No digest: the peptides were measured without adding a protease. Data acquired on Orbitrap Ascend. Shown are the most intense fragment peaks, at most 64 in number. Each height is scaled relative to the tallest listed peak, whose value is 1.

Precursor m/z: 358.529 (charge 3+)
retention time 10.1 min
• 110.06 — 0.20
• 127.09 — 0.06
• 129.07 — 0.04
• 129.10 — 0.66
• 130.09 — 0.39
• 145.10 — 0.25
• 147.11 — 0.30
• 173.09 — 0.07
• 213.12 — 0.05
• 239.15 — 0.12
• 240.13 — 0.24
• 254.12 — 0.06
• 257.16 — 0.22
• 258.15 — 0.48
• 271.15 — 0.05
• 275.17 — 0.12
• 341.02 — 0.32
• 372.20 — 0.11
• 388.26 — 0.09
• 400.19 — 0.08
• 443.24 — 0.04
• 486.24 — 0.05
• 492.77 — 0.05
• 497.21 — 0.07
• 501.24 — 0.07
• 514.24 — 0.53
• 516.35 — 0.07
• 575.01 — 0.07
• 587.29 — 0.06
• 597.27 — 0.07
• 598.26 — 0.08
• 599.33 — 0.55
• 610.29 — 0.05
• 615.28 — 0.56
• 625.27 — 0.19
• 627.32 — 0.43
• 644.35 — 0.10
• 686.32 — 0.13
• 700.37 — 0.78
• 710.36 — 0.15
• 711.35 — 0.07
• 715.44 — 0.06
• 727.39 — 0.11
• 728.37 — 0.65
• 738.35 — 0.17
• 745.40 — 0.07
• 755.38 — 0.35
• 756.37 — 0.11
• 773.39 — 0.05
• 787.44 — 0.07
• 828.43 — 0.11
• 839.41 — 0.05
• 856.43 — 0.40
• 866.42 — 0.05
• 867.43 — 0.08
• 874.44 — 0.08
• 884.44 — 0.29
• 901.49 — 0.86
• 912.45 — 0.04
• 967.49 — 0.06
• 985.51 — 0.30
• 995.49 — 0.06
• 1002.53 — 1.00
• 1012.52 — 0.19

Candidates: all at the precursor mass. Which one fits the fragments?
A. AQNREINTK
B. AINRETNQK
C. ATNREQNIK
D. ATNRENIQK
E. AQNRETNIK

D, ATNRENIQK.

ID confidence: almost certain
Annotation:
y1 147.11
y2 275.17
y3 388.26
y6 787.44
y7 901.49
y8 1002.53
b2 173.09
b4 443.24
b6 686.32
y1-18 129.10
y1-17 130.09
y2-18 257.16
y2-17 258.15
y8-17 985.51
y8-18^2 492.77
a2 145.10
int(TNR) 372.20
int(NRE) 400.19
int(TNRE) 501.24
int(NREN) 514.24